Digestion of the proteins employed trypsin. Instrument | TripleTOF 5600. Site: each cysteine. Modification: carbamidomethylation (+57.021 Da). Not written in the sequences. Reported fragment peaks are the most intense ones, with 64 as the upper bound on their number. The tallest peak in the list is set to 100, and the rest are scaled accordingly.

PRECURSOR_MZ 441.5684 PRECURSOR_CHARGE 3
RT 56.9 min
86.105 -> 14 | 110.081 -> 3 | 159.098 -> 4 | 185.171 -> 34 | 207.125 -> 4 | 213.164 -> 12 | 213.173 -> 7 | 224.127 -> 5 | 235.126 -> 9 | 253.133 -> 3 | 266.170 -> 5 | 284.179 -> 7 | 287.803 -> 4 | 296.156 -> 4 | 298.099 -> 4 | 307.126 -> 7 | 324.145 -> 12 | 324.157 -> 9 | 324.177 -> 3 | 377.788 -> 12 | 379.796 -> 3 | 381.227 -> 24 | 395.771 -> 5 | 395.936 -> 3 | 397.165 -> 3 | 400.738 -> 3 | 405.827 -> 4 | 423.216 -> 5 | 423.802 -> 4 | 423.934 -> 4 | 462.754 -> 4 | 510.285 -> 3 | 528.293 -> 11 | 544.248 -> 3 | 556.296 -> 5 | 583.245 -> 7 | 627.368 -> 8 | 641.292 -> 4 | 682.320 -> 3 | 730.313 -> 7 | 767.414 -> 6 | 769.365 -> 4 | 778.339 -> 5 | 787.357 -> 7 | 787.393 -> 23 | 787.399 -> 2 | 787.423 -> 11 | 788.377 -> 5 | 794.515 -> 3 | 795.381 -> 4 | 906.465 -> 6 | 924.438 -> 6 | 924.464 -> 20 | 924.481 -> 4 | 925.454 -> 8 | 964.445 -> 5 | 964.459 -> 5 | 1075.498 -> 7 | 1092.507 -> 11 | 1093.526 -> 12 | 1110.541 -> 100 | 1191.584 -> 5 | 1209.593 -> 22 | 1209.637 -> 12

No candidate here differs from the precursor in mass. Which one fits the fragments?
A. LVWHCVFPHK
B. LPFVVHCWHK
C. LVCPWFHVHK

Option A: LVWHCVFPHK. b and y ions with a match: 10 for A, 2 for B and 4 for C.

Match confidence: confident, 99%
Peak annotations: 185.171 a2; 213.164 b2; 284.179 y2; 296.156 int(WH-CO); 298.099 int(HC); 324.145 int(WH); 381.227 y3; 397.165 int(HCV); 423.216 int(VWH); 510.285 y4-H2O; 528.293 y4; 583.245 int(VWHC); 627.368 y5; 767.414 a6; 787.393 y6; 795.381 b6; 924.438 y7; 924.464 b7-H2O; 925.454 b7-H2O isotope; 1093.526 y8-NH3; 1110.541 y8; 1209.593 y9